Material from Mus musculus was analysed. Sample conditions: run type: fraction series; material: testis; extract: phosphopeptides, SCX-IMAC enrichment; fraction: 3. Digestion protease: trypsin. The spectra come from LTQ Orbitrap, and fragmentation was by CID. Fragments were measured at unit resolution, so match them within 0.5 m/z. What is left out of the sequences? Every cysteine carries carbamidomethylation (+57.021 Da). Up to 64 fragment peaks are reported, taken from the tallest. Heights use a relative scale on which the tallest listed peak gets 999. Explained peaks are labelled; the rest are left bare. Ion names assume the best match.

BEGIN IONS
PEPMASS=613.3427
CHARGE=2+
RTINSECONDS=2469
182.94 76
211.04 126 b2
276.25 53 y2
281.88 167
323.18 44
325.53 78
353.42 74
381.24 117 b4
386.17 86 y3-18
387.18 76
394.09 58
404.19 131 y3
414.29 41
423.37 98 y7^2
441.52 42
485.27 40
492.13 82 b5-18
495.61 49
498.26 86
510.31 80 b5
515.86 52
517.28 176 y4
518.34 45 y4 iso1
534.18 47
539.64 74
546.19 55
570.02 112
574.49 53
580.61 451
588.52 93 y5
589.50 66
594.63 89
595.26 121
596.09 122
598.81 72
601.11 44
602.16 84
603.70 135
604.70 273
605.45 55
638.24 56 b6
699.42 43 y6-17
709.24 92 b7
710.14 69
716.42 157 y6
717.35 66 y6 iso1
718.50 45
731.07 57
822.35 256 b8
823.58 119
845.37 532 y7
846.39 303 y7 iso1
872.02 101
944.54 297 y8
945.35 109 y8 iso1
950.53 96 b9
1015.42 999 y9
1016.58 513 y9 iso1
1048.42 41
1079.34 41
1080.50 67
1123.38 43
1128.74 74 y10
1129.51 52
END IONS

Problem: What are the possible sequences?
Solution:
  PIAVEQALQEK [confident, 99%]

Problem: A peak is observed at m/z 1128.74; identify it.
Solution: The peak at m/z 1128.74 comes from y10, that is, the last 10 residues (IAVEQALQEK), charge 1+.

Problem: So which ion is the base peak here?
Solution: At m/z 1015.42: y9, corresponding to the last 9 residues (AVEQALQEK), charge 1+.